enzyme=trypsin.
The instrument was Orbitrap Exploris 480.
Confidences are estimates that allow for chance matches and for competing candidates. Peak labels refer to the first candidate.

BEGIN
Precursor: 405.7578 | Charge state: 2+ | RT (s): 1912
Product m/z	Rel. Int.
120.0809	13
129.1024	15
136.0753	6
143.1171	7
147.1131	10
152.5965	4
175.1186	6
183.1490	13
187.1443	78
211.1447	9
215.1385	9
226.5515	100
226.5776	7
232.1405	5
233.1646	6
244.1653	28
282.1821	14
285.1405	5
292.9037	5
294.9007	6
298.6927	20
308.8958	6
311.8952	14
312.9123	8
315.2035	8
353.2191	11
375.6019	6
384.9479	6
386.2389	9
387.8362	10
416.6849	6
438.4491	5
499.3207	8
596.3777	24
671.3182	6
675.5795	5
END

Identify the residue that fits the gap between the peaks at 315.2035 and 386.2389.
Delta = 71.0354; match: alanine (A) (residue mass 71.0371).

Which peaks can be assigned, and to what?
* 129.1024 = y(1)-H2O
* 147.1131 = y(1)
* 187.1443 = a(2)
* 215.1385 = b(2)
* 244.1653 = y(2)
* 282.1821 = int(PLA)
* 298.6927 = y(6)^2+
* 315.2035 = y(3)
* 353.2191 = int(PLAA)
* 386.2389 = y(4)
* 499.3207 = y(5)
* 596.3777 = y(6)

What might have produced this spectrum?
- TLPLAAPK (firm)

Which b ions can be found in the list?
b2.

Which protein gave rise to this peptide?
HCP-like protein (FOMPIDRAFT_1143800, S8EC46, Fomitopsis schrenkii), residues 281 to 288.

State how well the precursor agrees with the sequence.
We calculate m/z 405.7578, so the error is -0.1 ppm.